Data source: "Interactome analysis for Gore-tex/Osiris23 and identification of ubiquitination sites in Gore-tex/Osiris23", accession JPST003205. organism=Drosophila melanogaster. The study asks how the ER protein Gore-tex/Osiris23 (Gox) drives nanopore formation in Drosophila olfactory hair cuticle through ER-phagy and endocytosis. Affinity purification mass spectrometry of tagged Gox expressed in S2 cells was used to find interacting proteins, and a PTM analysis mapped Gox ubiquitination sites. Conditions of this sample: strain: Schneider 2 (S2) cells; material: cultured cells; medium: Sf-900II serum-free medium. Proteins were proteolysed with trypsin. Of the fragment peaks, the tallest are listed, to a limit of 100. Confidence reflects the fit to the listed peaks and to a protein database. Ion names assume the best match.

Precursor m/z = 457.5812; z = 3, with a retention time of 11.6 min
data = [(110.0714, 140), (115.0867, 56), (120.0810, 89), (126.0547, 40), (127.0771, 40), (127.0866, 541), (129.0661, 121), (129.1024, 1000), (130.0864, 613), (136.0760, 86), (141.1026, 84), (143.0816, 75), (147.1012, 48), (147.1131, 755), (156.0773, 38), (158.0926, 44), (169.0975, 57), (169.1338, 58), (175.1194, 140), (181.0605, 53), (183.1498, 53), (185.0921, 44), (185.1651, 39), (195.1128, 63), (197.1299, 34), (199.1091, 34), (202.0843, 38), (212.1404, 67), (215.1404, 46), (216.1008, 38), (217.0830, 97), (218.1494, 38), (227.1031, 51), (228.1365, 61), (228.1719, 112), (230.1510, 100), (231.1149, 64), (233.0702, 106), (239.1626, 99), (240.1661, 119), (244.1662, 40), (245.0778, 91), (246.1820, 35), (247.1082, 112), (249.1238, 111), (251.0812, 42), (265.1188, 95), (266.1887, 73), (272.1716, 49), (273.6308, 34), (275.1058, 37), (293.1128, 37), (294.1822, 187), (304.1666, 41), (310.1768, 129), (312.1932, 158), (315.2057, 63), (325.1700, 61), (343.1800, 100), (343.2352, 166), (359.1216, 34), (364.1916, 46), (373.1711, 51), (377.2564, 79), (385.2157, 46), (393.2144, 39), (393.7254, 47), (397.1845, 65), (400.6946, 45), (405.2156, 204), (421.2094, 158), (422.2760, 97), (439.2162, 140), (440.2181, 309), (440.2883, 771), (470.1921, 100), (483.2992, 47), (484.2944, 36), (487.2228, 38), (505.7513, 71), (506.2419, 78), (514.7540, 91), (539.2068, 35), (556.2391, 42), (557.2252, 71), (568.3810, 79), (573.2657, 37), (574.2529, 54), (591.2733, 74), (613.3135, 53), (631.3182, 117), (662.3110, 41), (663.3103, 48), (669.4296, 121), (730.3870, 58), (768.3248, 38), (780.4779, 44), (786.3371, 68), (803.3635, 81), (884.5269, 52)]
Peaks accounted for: 147.1131 y1+ +K | 246.1820 y2+ +V | 343.2352 y3+ +P | 440.2883 y4+ +P | 568.3810 y5+ +K | 669.4296 y6+ +T | 884.5269 y8+ +SQ | 373.1711 b3+ +KDE | 487.2228 b4+ +N | 574.2529 b5+ +S | 803.3635 b7+ +QT | 514.7540 b9++ +KP | 129.1024 y1-H2O+ | 130.0864 y1-NH3+ | 228.1719 y2-H2O+ | 422.2760 y4-H2O+ | 613.3135 y11-NH3++ | 227.1031 b2-NH3+ | 470.1921 b4-NH3+ | 556.2391 b5-H2O+ | 557.2252 b5-NH3+ | 786.3371 b7-NH3+ | 505.7513 b9-H2O++ | 506.2419 b9-NH3++ | 294.1822 internal PPV | 359.1216 internal DEN
Sequence: KDENSQTKPPVK
Est. probability: 99%
Error: +1.2 ppm
Matched intensity: 45%
Source protein: Exosome complex component 10 homolog (Rrp6, Q9VFF3)
Location: 758-769
Neutral mass: 1369.722 Da
Stretches of unproven order: K1-E3